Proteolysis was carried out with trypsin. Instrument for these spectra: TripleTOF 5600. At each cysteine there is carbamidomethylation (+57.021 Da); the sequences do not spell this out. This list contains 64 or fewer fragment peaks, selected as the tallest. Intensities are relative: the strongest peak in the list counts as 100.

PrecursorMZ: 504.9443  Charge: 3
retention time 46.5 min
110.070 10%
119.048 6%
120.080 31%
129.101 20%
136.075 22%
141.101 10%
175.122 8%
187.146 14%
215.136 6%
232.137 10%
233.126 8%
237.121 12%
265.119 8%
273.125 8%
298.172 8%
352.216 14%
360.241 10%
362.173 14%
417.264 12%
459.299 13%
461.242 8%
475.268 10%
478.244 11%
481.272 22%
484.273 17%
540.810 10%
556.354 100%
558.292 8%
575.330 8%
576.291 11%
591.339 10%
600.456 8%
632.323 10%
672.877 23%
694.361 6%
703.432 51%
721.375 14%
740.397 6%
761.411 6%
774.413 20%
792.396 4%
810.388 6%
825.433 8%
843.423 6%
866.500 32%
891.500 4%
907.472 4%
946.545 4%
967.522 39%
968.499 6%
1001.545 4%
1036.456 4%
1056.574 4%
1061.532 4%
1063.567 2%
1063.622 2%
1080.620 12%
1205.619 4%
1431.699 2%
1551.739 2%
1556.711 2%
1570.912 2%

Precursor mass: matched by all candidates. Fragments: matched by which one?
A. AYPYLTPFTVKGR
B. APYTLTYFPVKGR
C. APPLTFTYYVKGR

Option B.

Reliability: 0.99
Matched peaks: 120.08 imm(F); 136.08 imm(Y); 141.10 a2; 175.12 y1; 232.14 y2; 237.12 internal YT-CO; 265.12 internal YT; 352.22 y6^2; 360.24 y3; 362.17 internal PYT; 459.30 y4; 475.27 y8-H2O^2; 484.27 y8^2; 540.81 y9^2; 556.35 y5; 591.34 y10^2; 672.88 y11^2; 703.43 y6; 792.40 b7-H2O; 810.39 b7; 866.50 y7; 967.52 y8; 1080.62 y9